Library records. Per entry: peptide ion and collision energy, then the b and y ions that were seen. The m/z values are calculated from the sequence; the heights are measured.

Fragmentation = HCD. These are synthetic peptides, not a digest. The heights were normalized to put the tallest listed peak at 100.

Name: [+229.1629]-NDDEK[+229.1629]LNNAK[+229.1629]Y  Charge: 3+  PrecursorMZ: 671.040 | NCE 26
(459.240, 20) = b2
(530.787, 8) = b5^2+
(539.339, 7) = y2
(574.267, 54) = b3
(587.329, 17) = b6^2+
(644.351, 14) = b7^2+
(654.906, 27) = y7^2+
(701.372, 17) = b8^2+
(703.310, 9) = b4
(719.427, 100) = y8^2+
(724.419, 18) = y4
(736.891, 14) = b9^2+
(776.940, 40) = y9^2+
(834.454, 12) = y10^2+
(838.462, 14) = y5
(951.546, 8) = y6

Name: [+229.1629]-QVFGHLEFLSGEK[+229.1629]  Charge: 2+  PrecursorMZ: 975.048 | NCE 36
(358.229, 77) = b1
(376.276, 100) = y1
(457.297, 73) = b2
(562.340, 21) = y3
(604.366, 46) = b3
(649.372, 42) = y4
(661.387, 18) = b4
(762.456, 16) = y5
(798.446, 47) = b5
(909.524, 46) = y6
(911.530, 17) = b6
(1038.567, 26) = y7
(1040.573, 22) = b7
(1151.651, 17) = y8
(1288.710, 21) = y9
(1345.731, 51) = y10
(1492.800, 22) = y11

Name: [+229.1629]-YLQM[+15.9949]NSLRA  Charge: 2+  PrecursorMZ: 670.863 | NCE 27
(359.240, 12) = y3
(393.234, 71) = b1
(506.318, 42) = b2
(560.315, 17) = y5
(626.339, 100) = b8^2+
(634.376, 58) = b3
(707.350, 12) = y6
(781.412, 25) = b4
(835.409, 38) = y7
(895.455, 21) = b5
(948.493, 62) = y8
(982.487, 29) = b6
(1095.571, 17) = b7

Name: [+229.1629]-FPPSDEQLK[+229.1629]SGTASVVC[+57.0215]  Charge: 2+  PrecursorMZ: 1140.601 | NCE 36
(179.048, 16) = y1
(278.117, 10) = y2
(377.239, 100) = b1
(474.291, 11) = b2
(750.927, 14) = b9^2+
(773.403, 16) = b5
(794.443, 6) = b10^2+
(873.477, 9) = b12^2+
(902.446, 5) = b6
(908.996, 16) = b13^2+
(952.512, 60) = b14^2+
(1002.046, 14) = b15^2+
(1030.504, 4) = b7
(1051.580, 13) = b16^2+
(1137.614, 5) = y9
(1143.588, 6) = b8
(1250.698, 4) = y10

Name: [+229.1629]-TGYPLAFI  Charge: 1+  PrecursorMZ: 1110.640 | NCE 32
(279.170, 2) = y2
(331.218, 12) = b1
(350.207, 1) = y3
(388.239, 30) = b2
(551.303, 100) = b3
(560.344, 11) = y5
(648.355, 10) = b4
(723.408, 1) = y6
(761.440, 38) = b5
(832.477, 38) = b6
(979.545, 13) = b7

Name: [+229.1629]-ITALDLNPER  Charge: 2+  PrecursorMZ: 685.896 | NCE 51
(175.119, 100) = y1
(304.162, 4) = y2
(343.254, 54) = b1
(401.214, 39) = y3
(444.302, 39) = b2
(515.257, 4) = y4
(515.339, 37) = b3
(628.341, 21) = y5
(628.423, 7) = b4
(743.450, 45) = b5

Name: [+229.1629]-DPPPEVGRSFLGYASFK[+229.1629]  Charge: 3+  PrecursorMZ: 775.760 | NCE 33
(345.197, 100) = b1
(376.276, 24) = y1
(442.250, 9) = b2
(523.344, 8) = y2
(539.303, 5) = b3
(582.814, 1) = b9^2+
(610.376, 13) = y3
(681.413, 11) = y4
(731.406, 2) = y11^2+
(765.398, 12) = b5
(780.940, 11) = y12^2+
(844.477, 5) = y5
(845.462, 5) = y13^2+
(864.466, 6) = b6
(893.988, 14) = y14^2+
(901.498, 12) = y6
(921.488, 3) = b7
(942.514, 22) = y15^2+
(975.502, 2) = b16^2+
(991.041, 81) = y16^2+
(1014.582, 5) = y7
(1077.589, 2) = b8
(1161.651, 3) = y8
(1248.683, 5) = y9
(1786.969, 3) = y14